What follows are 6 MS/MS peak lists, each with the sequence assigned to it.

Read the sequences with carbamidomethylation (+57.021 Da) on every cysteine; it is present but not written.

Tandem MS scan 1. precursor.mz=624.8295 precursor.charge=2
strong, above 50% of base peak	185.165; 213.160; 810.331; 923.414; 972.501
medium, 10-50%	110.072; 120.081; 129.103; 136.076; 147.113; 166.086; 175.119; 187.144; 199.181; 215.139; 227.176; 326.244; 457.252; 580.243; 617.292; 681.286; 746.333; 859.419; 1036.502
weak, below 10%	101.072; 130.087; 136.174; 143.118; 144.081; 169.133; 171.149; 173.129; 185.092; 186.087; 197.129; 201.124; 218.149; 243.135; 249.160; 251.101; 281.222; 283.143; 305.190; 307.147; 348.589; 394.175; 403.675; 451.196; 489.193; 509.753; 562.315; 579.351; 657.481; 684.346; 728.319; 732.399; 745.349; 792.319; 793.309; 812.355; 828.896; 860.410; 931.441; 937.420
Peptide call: LVLLETEEM[Oxidation]R (firm)
Marked peaks:
  175.119 y1
  185.165 a2
  199.181 internal LL-CO
  213.160 b2
  215.139 internal LE-CO
  227.176 internal LL
  243.135 internal LE
  326.244 b3
  451.196 y3
  509.753 y8-H2O 2+
  580.243 y4
  617.292 y5-CH4SO
  681.286 y5
  746.333 y6-CH4SO
  792.319 y6-H2O
  793.309 y6-NH3
  810.331 y6
  859.419 y7-CH4SO
  923.414 y7
  972.501 y8-CH4SO
  1036.502 y8

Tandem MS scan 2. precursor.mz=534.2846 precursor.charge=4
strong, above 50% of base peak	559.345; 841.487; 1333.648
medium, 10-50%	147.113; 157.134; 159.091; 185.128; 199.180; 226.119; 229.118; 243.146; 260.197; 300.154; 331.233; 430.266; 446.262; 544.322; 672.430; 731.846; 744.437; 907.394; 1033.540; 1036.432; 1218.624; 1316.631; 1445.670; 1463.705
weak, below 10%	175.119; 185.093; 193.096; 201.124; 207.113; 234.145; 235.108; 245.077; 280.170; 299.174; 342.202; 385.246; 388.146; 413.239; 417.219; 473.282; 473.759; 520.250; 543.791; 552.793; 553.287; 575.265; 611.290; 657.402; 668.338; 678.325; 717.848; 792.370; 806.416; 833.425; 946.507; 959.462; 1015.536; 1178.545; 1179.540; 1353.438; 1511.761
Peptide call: LANKPGDHLSANDEILDALK (firm)
Marked peaks:
  147.113 y1
  157.134 a2
  185.128 b2
  201.124 internal LS
  229.118 internal LD
  243.146 internal NK
  245.077 internal DE
  260.197 y2
  299.174 b3
  300.154 internal LDA
  331.233 y3
  342.202 internal ILD
  388.146 internal SAND
  413.239 internal ILDA
  417.219 b8 2+
  446.262 y4
  473.759 b9 2+
  520.250 internal PGDHL
  543.791 b11-H2O 2+
  552.793 b11 2+
  559.345 y5
  672.430 y6
  731.846 b14 2+
  833.425 b8
  946.507 b9
  1015.536 b10-H2O
  1033.540 b10
  1218.624 b12
  1316.631 b13-NH3
  1333.648 b13
  1445.670 b14-NH3

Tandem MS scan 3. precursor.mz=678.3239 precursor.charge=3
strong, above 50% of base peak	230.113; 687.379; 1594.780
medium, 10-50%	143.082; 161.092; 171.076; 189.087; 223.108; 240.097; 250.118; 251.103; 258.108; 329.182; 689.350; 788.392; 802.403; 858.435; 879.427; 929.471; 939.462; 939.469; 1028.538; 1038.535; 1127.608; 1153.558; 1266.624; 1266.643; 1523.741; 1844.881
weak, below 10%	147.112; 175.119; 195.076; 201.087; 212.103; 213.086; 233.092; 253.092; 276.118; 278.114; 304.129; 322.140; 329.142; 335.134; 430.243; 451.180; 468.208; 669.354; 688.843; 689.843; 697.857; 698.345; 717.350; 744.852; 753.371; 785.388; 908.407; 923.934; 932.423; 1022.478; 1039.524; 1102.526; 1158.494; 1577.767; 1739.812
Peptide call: STSYAEQLDVHDPSQTVR (firm)
Marked peaks:
  161.092 a2
  171.076 b2-H2O
  175.119 y1
  189.087 b2
  201.087 internal AE
  212.103 internal QT-H2O
  213.086 internal DP
  223.108 internal SY-CO
  230.113 internal QT
  233.092 internal SY-H2O
  251.103 internal SY
  253.092 internal HD
  258.108 b3-H2O
  276.118 b3
  304.129 internal SYA-H2O
  322.140 internal SYA
  329.182 internal QTV
  451.180 internal SYAE
  687.379 y6
  688.843 y12-H2O 2+
  697.857 y12 2+
  753.371 y13-H2O 2+
  802.403 y7
  879.427 y15 2+
  939.462 y8
  1038.535 y9
  1153.558 y10
  1266.643 y11
  1523.741 y13
  1577.767 y14-NH3
  1594.780 y14
  1844.881 y16

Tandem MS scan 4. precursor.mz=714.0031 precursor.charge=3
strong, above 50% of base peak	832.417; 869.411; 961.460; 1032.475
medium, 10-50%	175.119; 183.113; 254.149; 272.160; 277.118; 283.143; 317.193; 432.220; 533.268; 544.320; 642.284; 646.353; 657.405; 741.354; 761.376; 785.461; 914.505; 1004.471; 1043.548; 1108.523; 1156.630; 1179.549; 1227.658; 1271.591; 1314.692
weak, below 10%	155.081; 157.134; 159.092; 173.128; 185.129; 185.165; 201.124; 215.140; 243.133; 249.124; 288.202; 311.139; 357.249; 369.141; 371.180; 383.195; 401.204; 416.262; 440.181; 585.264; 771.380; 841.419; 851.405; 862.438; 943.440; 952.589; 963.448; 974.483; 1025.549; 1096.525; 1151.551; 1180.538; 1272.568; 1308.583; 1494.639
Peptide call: RPESDGVQYFEADITDAAR (firm)
Marked peaks:
  175.119 y1
  215.140 internal IT
  249.124 internal FE-CO
  277.118 internal FE
  283.143 internal YF-CO
  311.139 internal YF
  317.193 y3
  371.180 b7 2+
  401.204 internal ADIT
  432.220 y4
  440.181 internal YFE
  533.268 y5
  585.264 b5
  642.284 b6
  646.353 y6
  741.354 b7
  761.376 y7
  832.417 y8
  841.419 a8
  851.405 b8-H2O
  869.411 b8
  943.440 y9-H2O
  961.460 y9
  1032.475 b9
  1108.523 y10
  1151.551 a10
  1179.549 b10
  1271.591 y11
  1308.583 b11
  1494.639 b13

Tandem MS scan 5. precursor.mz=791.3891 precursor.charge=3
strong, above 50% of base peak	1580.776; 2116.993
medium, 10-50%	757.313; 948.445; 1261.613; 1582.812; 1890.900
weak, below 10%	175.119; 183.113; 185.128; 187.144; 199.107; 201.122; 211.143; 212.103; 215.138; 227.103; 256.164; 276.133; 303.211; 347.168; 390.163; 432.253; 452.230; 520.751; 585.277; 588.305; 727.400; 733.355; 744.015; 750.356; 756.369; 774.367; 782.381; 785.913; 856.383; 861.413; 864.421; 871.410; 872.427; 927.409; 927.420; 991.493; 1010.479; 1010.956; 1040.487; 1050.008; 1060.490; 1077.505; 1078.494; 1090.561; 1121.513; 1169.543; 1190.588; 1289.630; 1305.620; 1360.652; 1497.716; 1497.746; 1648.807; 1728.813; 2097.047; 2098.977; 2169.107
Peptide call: AALPEYTEHVALESAGWDEKR (firm)
Marked peaks:
  175.119 y1
  185.128 internal AL
  199.107 internal PE-CO
  211.143 internal LP
  227.103 internal PE
  256.164 b3
  303.211 y2
  390.163 internal PEY
  432.253 y3
  733.355 y5
  756.369 b14 2+
  757.313 internal PEYTEH
  861.413 y7
  864.421 y15 2+
  948.445 y8
  1010.479 y17 2+
  1050.008 y18-H2O 2+
  1060.490 y9-NH3
  1077.505 y9
  1190.588 y10
  1261.613 y11
  1497.746 y13
  1890.900 y16
  2098.977 y18-H2O
  2116.993 y18

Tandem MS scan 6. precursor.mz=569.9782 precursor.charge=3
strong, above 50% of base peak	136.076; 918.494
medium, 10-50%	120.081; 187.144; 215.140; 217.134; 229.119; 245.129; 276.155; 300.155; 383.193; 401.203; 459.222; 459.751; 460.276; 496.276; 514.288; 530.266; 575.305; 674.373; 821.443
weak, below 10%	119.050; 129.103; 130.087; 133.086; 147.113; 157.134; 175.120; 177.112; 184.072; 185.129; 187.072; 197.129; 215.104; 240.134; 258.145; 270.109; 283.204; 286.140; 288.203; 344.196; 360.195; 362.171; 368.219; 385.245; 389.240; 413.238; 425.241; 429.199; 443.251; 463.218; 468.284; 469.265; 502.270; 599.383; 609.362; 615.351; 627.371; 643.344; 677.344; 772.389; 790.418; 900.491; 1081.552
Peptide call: TLIDALYPFVDALEK (firm)
Marked peaks:
  120.081 immonium F
  129.103 y1-H2O
  130.087 y1-NH3
  136.076 immonium Y
  147.113 y1
  157.134 internal AL-CO
  185.129 internal AL
  187.072 internal DA
  187.144 a2
  197.129 b2-H2O
  215.104 internal VD
  215.140 b2
  217.134 internal PF-CO
  229.119 internal ID
  245.129 internal PF
  258.145 y2-H2O
  276.155 y2
  286.140 internal VDA
  300.155 internal IDA
  344.196 internal PFV
  362.171 internal FVD
  389.240 y3
  413.238 internal LIDA
  425.241 b4-H2O
  429.199 internal DALE
  443.251 b4
  459.222 internal PFVD
  459.751 y8 2+
  460.276 y4
  463.218 internal DALY
  496.276 b5-H2O
  514.288 b5
  575.305 y5
  609.362 b6-H2O
  627.371 b6
  643.344 internal PFVDAL
  674.373 y6
  821.443 y7
  900.491 y8-H2O
  918.494 y8
  1081.552 y9

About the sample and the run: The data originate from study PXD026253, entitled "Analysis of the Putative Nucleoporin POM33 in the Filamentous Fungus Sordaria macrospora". The sample is from Sordaria macrospora. The study asks which proteins interact with the putative nucleoporin POM33 in Sordaria macrospora, and whether it anchors the STRIPAK complex. TagRFP-T pulldowns from a POM33-TagRFP-T complemented deletion strain were compared with a free TagRFP-T control strain, with three biological replicates in two independent experiments, followed by label-free quantification. The proteins had been digested by trypsin. Instrument used: Q Exactive HF. Multiply charged fragments may be listed at their singly charged m/z, since the data were charge-deconvoluted.